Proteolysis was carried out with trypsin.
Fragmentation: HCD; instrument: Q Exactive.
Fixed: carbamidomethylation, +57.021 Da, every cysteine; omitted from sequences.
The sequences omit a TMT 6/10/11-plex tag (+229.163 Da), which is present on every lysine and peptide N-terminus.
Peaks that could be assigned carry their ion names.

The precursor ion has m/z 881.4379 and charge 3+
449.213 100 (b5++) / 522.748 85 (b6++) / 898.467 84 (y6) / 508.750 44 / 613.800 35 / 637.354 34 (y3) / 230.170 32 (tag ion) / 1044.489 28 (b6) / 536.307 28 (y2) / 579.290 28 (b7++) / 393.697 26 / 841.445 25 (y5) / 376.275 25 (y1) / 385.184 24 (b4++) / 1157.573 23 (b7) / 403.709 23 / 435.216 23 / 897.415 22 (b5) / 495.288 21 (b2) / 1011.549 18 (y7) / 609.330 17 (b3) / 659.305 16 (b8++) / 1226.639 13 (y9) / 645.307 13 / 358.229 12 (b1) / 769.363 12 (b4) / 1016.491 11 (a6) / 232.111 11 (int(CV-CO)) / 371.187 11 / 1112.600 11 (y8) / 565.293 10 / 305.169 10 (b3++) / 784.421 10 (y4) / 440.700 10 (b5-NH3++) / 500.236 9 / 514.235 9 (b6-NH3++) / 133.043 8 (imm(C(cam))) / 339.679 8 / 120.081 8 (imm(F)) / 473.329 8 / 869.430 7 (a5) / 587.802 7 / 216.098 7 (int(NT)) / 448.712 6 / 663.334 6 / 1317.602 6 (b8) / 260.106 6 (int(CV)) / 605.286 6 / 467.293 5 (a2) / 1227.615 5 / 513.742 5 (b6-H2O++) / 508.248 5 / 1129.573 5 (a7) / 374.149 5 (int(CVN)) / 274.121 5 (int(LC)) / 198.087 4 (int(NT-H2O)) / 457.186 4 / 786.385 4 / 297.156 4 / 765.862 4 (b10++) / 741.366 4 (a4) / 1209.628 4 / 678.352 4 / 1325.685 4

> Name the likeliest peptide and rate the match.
{"QHNCQFLCVNTIGGFTCK": "85%", "QHNCQFLCVNTLGGFTCK": "15%"}
Leucine and isoleucine cannot be told apart here.

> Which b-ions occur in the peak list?
b1, b2, b3, b4, b5, b6, b7, b8 and b10.

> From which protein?
Fibrillin-1 (FBN1, P35555), residues 2493 to 2510 (shared; other genes: 1).

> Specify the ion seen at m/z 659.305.
m/z 659.305 is due to b8++, that is, the first 8 residues (QHNCQFLC), charge 2+.

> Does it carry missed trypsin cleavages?
None.